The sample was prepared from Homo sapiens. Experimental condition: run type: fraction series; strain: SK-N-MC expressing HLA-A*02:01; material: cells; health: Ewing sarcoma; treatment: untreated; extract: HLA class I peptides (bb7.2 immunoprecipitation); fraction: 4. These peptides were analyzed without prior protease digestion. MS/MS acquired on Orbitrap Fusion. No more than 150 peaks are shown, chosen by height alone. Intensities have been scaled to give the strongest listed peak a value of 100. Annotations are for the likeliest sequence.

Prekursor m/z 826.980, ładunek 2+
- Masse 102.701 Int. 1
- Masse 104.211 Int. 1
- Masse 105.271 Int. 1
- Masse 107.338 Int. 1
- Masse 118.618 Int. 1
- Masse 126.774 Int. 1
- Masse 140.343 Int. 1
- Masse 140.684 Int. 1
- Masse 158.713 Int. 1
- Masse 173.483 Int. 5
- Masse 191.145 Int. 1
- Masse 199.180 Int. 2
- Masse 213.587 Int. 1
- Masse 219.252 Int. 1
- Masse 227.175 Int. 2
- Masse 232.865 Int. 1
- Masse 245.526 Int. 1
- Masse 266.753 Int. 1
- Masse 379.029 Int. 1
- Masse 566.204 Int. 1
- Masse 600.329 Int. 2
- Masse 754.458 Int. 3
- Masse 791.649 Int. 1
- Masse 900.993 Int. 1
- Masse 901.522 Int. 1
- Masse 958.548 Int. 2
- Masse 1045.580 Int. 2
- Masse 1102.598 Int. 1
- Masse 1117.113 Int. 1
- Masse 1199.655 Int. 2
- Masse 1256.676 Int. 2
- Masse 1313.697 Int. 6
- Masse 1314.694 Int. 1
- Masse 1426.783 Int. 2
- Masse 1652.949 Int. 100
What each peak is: y6 (754.46) | y7 (901.52) | y8 (958.55) | y9 (1045.58) | y10 (1102.60) | y11 (1199.66) | y11^2 (600.33) | y12 (1256.68) | y13 (1313.70) | y14 (1426.78) | b2 (227.18) | a2 (199.18) | p (1652.95) | y13+i (1314.69)
Suggested sequence: ILLGGPGSGFPRIQQL, 99%
Monoisotopic mass: 1651.9410 Da
Share of listed intensity explained: 88%
Taxon: Homo sapiens
Neutral mass: 1651.945 Da